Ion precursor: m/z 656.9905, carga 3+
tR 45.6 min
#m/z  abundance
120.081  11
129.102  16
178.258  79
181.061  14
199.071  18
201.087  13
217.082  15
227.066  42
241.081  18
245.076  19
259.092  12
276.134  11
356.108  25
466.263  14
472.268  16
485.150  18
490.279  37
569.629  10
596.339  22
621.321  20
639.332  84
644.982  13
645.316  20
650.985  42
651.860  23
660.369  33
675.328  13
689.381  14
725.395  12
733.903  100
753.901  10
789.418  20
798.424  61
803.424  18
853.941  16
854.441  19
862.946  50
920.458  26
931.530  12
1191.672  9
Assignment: EDEEFQFIKKAKEQEA
Confidence in the match: 99%
Modifications: none; Intensity explained: 65%; Bonds covered: 9 of 15; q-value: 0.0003; Organism: Homo sapiens
Peaks accounted for:
| m/z | ion |
|---|---|
| 120.081 | Imm-F |
| 201.087 | y2-H2O |
| 217.082 | a2 |
| 227.066 | b2-H2O |
| 241.081 | internal-EE-H2O |
| 245.076 | b2 |
| 259.092 | internal-EE |
| 276.134 | internal-FQ |
| 356.108 | b3-H2O |
| 466.263 | y8²⁺ |
| 485.150 | b4-H2O |
| 596.339 | y10²⁺ |
| 650.985 | precursor-H2O³⁺ |
| 651.860 | y11-NH3²⁺ |
| 660.369 | y11²⁺ |
| 675.328 | y6 |
| 725.395 | y12-NH3²⁺ |
| 733.903 | y12²⁺ |
| 789.418 | y13-H2O²⁺ |
| 798.424 | y13²⁺ |
| 803.424 | y7 |
| 853.941 | y14-H2O²⁺ |
| 854.441 | y14-H2O²⁺ isotope |
| 862.946 | y14²⁺ |
| 920.458 | y15²⁺ |
| 1191.672 | y10 |

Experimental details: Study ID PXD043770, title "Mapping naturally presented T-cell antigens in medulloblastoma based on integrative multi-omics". Sampled organism(s): Homo sapiens. Sample details: material: brain tumor tissue; clinical group: medulloblastoma; extract: HLA class II immunoprecipitation (Tü39 and L243). Was there a digestion step? No, the peptides were measured without protease treatment. The peptide ions were fragmented by HCD; the mass spectrometer was Orbitrap Fusion Lumos.